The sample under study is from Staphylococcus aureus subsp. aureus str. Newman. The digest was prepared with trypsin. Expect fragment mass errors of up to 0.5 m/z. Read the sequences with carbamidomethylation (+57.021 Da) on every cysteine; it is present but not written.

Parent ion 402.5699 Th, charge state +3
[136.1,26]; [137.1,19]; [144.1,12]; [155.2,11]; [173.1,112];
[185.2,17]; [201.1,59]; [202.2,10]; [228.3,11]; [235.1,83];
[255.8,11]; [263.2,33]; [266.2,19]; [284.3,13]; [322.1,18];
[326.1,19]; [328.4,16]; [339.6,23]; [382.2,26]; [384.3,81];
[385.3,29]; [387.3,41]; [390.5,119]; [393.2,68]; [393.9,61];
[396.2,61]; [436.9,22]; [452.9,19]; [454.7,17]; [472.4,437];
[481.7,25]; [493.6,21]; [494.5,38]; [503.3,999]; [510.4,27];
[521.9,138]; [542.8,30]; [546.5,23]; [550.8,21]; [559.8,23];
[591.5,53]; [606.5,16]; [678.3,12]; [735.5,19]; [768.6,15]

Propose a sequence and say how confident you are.
SLTK(+8.01)EELIEK(+8.01) 99%

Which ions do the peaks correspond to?
- a2, 173.1
- b2, 201.1
- y8^2, 503.3
- y4, 510.4
- y9^2, 559.8

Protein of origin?
mevalonate kinase (mvaK1, A0A0H3KEQ1), residues 120 to 129.

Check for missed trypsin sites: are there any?
Zero.